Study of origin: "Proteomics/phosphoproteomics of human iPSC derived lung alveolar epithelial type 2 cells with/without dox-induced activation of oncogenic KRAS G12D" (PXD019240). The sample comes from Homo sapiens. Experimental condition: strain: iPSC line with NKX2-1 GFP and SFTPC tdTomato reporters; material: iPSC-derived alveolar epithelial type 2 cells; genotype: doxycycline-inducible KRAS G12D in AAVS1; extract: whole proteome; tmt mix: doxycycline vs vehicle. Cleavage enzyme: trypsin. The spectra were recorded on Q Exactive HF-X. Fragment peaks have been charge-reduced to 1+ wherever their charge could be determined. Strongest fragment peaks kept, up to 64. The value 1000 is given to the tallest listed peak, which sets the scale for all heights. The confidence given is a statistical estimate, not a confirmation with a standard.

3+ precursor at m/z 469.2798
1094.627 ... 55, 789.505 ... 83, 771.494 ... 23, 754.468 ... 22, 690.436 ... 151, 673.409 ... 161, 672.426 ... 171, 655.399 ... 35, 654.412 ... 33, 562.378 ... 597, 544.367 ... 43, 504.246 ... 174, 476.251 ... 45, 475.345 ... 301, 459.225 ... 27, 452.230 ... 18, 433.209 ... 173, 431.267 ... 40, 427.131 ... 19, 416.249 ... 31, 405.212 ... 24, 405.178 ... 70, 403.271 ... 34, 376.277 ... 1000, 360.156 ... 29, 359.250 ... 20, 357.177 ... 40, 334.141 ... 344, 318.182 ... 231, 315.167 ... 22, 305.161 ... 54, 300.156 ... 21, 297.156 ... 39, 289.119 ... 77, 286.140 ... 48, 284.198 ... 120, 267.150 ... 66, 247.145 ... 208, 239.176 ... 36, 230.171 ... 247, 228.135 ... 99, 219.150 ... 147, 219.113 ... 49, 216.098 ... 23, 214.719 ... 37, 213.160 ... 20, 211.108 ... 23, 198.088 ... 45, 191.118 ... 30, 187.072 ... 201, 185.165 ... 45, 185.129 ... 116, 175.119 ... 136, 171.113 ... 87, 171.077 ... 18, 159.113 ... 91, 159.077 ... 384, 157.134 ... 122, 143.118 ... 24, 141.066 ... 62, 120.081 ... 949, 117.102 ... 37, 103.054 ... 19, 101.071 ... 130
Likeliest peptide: DAFVAIVQSVK(+229.16)
Estimated confidence: very strong
PTMs: a TMT 6/10/11-plex tag on K11
Elemental formula: C62[13C]4H109N14[15N]O18
Intensity explained: 85%
Bond coverage: 9 of 10
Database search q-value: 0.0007
Protein: Annexin A6 (ANXA6, P08133)
Species: Homo sapiens
Neutral mass: 1404.818 Da
Order not shown by the fragments: D1-A2
Fragment assignments:
376.277 → y1
120.081 → imm. F
562.378 → y3
159.077 → a2
334.141 → b3
475.345 → y2
230.171 → cleaved tag
318.182 → int AFV
247.145 → int FV
187.072 → b2
504.246 → b5
433.209 → b4
672.426 → y4-H2O
673.409 → y4-NH3
690.436 → y4
219.150 → int FV-CO
101.071 → imm. Q
157.134 → int AI-CO
284.198 → int VAI
185.129 → int AI
228.135 → int VQ
171.113 → int VA
789.505 → y5
219.113 → int AF
185.165 → int IV-CO
476.251 → a5
198.088 → int QS-H2O
544.367 → y3-H2O
431.267 → int FVAI
297.156 → int VQS-H2O
191.118 → int AF-CO
143.118 → int VA-CO
405.212 → a4
771.494 → y5-H2O
216.098 → int QS
315.167 → int VQS
213.160 → int IV
359.250 → y1-NH3